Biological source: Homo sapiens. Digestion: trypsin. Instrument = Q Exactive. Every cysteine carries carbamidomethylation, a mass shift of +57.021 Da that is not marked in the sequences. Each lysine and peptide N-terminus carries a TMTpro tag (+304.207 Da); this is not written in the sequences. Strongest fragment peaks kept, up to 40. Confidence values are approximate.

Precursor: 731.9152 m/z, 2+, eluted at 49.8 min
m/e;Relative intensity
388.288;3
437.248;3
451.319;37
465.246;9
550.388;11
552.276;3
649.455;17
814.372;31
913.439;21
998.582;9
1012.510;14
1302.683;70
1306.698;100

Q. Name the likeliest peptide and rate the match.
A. CSFDVVK
Estimated confidence: 0.99

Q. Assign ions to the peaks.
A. 451.319: y1, 550.388: y2, 649.455: y3, 998.582: y6, 465.246: b1, 552.276: b2, 814.372: b4, 913.439: b5, 1012.510: b6, 437.248: a1